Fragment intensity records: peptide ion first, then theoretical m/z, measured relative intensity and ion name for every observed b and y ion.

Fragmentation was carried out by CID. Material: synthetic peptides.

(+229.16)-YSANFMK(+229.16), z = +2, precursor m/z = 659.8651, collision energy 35
376.276 , 43 "y1+"
393.234 , 41 "b1+"
480.266 , 33 "b2+"
507.316 , 38 "y2+"
551.303 , 25 "b3+"
654.385 , 13 "y3+"
665.346 , 19 "b4+"
768.428 , 44 "y4+"
812.414 , 36 "b5+"
839.465 , 39 "y5+"
926.497 , 100 "y6+"
943.455 , 37 "b6+"

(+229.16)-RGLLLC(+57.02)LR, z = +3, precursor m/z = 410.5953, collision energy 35
175.119 , 34 "y1+"
193.639 , 21 "b1++"
222.150 , 14 "b2++"
224.620 , 3 "y3++"
278.692 , 14 "b3++"
281.163 , 7 "y4++"
288.203 , 20 "y2+"
335.234 , 21 "b4++"
337.705 , 3 "y5++"
386.271 , 1 "b1+"
391.776 , 31 "b5++"
443.293 , 1 "b2+"
448.234 , 100 "y3+"
471.791 , 63 "b6++"
528.333 , 61 "b7++"
556.377 , 4 "b3+"
561.318 , 97 "y4+"
669.461 , 6 "b4+"
674.402 , 17 "y5+"
782.545 , 3 "b5+"
787.486 , 6 "y6+"
844.507 , 6 "y7+"
942.576 , 3 "b6+"

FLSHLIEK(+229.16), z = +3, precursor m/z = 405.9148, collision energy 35
243.129 , 3 "b4++"
253.163 , 3 "y2++"
261.160 , 15 "b2+"
299.671 , 3 "b5++"
309.705 , 6 "y3++"
348.192 , 2 "b3+"
356.213 , 12 "b6++"
366.247 , 2 "y4++"
376.276 , 18 "y1+"
420.734 , 5 "b7++"
434.776 , 3 "y5++"
478.292 , 100 "y6++"
485.251 , 3 "b4+"
505.318 , 37 "y2+"
534.834 , 20 "y7++"
598.335 , 7 "b5+"
618.402 , 6 "y3+"
711.419 , 3 "b6+"
731.486 , 4 "y4+"

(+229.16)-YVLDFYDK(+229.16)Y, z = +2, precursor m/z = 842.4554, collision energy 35
393.234 , 26 "b1+"
492.302 , 29 "b2+"
539.339 , 100 "y2+"
540.266 , 27 "y6++"
605.386 , 19 "b3+"
654.366 , 11 "y3+"
720.413 , 94 "b4+"
751.918 , 44 "b8++"
817.429 , 13 "y4+"
867.481 , 11 "b5+"
964.498 , 71 "y5+"
1030.545 , 8 "b6+"
1079.525 , 23 "y6+"
1145.572 , 76 "b7+"
1192.609 , 27 "y7+"
1291.677 , 16 "y8+"

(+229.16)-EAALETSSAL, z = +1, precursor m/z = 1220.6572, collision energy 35
359.213 , 8 "b1+"
430.250 , 19 "b2+"
501.287 , 44 "b3+"
614.371 , 51 "b4+"
743.414 , 100 "b5+"
844.461 , 64 "b6+"
862.452 , 1 "y9+"
931.493 , 52 "b7+"
1018.525 , 51 "b8+"
1089.562 , 93 "b9+"

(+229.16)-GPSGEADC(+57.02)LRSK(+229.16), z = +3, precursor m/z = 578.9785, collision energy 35
287.192 , 4 "b1+"
366.750 , 4 "y4++"
376.276 , 7 "y1+"
446.765 , 100 "y5++"
463.308 , 23 "y2+"
471.276 , 3 "b3+"
504.279 , 3 "y6++"
528.298 , 4 "b4+"
539.797 , 51 "y7++"
604.319 , 3 "y8++"
632.829 , 3 "y9++"
636.814 , 6 "b10++"
657.341 , 24 "b5+"
676.346 , 2 "y10++"
680.330 , 2 "b11++"
724.872 , 21 "y11++"
728.378 , 6 "b6+"
843.405 , 54 "b7+"
892.524 , 2 "y5+"
1003.435 , 5 "b8+"
1116.519 , 1 "b9+"

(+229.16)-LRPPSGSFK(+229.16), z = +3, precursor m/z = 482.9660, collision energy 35
188.642 , 5 "y1++"
250.181 , 10 "b2++"
262.176 , 10 "y2++"
298.708 , 2 "b3++"
305.692 , 1 "y3++"
334.202 , 2 "y4++"
343.254 , 21 "b1+"
347.234 , 6 "b4++"
376.276 , 100 "y1+"
377.718 , 18 "y5++"
390.750 , 19 "b5++"
419.261 , 14 "b6++"
426.245 , 10 "y6++"
462.777 , 30 "b7++"
474.771 , 66 "y7++"
499.355 , 20 "b2+"
523.344 , 69 "y2+"
536.311 , 22 "b8++"
552.822 , 17 "y8++"
596.408 , 1 "b3+"
610.376 , 44 "y3+"
667.398 , 68 "y4+"
754.430 , 24 "y5+"
780.493 , 2 "b5+"
837.514 , 2 "b6+"
851.482 , 6 "y6+"
924.546 , 3 "b7+"
948.535 , 18 "y7+"
1071.615 , 4 "b8+"

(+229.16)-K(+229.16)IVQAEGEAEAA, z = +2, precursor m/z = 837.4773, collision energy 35
564.363 , 19 "b6++"
587.428 , 5 "b1+"
592.874 , 8 "b7++"
657.395 , 49 "b8++"
692.914 , 37 "b9++"
700.512 , 4 "b2+"
747.316 , 1 "y8+"
757.435 , 100 "b10++"
792.953 , 93 "b11++"
799.581 , 7 "b3+"
927.639 , 7 "b4+"
998.676 , 6 "b5+"
1127.719 , 7 "b6+"
1184.740 , 2 "b7+"
1313.783 , 3 "b8+"
1384.820 , 2 "b9+"

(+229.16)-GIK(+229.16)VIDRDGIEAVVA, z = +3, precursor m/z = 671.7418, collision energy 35
428.805 , 2 "b4++"
485.347 , 2 "b5++"
542.860 , 23 "b6++"
628.846 , 2 "y12++"
678.424 , 11 "b8++"
763.477 , 2 "b10++"
827.998 , 11 "b11++"
864.017 , 75 "y14++"
913.051 , 100 "b13++"
929.505 , 13 "y9+"
1084.713 , 2 "b6+"

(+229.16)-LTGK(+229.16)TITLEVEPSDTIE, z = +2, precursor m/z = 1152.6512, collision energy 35
564.251 , 1 "y5+"
643.926 , 15 "b8++"
661.304 , 38 "y6+"
708.447 , 60 "b9++"
757.982 , 36 "b10++"
790.346 , 8 "y7+"
822.503 , 75 "b11++"
858.581 , 4 "b4+"
871.029 , 16 "b12++"
889.415 , 3 "y8+"
902.493 , 5 "y14++"
914.545 , 9 "b13++"
931.004 , 2 "y15++"
959.629 , 9 "b5+"
972.059 , 78 "b14++"
981.528 , 3 "y16++"
1018.458 , 4 "y9+"
1022.583 , 42 "b15++"
1072.713 , 19 "b6+"
1079.125 , 31 "b16++"
1131.542 , 4 "y10+"
1173.761 , 12 "b7+"
1232.589 , 2 "y11+"
1286.845 , 24 "b8+"
1415.887 , 34 "b9+"
1514.956 , 53 "b10+"
1643.998 , 100 "b11+"

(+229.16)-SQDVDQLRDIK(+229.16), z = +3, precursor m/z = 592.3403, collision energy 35
317.202 , 4 "b1+"
376.276 , 17 "y1+"
380.748 , 1 "y4++"
437.290 , 4 "y5++"
445.261 , 4 "b2+"
489.360 , 23 "y2+"
501.319 , 75 "y6++"
558.832 , 1 "y7++"
560.288 , 63 "b3+"
586.317 , 4 "b8++"
604.387 , 13 "y3+"
608.367 , 100 "y8++"
643.831 , 30 "b9++"
659.356 , 10 "b4+"
665.880 , 4 "y9++"
700.373 , 5 "b10++"
729.909 , 5 "y10++"
774.383 , 78 "b5+"
902.442 , 7 "b6+"
1015.526 , 1 "b7+"

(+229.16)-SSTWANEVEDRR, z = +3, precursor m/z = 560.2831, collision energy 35
166.114 , 68 "y2++"
175.119 , 12 "y1+"
223.627 , 20 "y3++"
288.148 , 2 "y4++"
317.202 , 3 "b1+"
331.220 , 10 "y2+"
337.683 , 32 "y5++"
402.204 , 5 "y6++"
404.234 , 4 "b2+"
446.247 , 3 "y3+"
459.225 , 8 "y7++"
494.744 , 10 "y8++"
505.282 , 21 "b3+"
575.290 , 5 "y4+"
587.784 , 4 "y9++"
638.307 , 3 "y10++"
674.358 , 5 "y5+"
681.823 , 8 "y11++"
691.361 , 27 "b4+"
752.865 , 44 "b11++"
762.398 , 100 "b5+"
803.401 , 2 "y6+"
876.441 , 11 "b6+"
917.444 , 1 "y7+"
988.481 , 1 "y8+"
1005.484 , 16 "b7+"
1104.552 , 2 "b8+"
1233.595 , 8 "b9+"
1348.622 , 76 "b10+"